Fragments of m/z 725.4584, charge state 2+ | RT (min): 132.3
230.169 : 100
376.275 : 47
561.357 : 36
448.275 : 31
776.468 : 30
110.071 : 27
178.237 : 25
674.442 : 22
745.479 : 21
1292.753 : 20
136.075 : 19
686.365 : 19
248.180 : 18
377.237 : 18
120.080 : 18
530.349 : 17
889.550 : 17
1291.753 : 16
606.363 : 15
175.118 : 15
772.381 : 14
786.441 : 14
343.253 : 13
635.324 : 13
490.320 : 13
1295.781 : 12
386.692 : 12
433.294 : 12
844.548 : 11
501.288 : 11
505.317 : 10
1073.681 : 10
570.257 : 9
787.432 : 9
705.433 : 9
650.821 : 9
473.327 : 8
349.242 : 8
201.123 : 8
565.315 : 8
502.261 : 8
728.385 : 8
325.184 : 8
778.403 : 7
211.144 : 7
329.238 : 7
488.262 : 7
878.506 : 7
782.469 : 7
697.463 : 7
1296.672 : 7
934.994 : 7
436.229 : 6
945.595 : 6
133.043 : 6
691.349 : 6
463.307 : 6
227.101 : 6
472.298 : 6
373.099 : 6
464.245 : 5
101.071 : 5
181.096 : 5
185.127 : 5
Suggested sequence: (+229.16)-FAIIAVTEK(+229.16)
Chance of being right: 0.99
Elemental formula: C63[13C]8H118N12[15N]2O17 | Share of listed intensity explained: 46% | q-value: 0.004 | Organism: Felis catus | Cleavage: one end was not made by the enzyme
Ion assignments:
120.080  F immonium
230.169  cleaved tag
349.242  a1
376.275  y1
377.237  b1
448.275  b2
505.317  y2
561.357  b3
606.363  y3
674.442  b4
705.433  y4
745.479  b5
776.468  y5
844.548  b6
889.550  y6
945.595  b7
1073.681  y8

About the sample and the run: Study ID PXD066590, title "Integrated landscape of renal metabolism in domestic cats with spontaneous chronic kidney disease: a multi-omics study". Sample organism: Felis catus. Sample details: material: kidney cortex. Peptides were generated by digestion with trypsin. Note that the instrument was Orbitrap Fusion Lumos.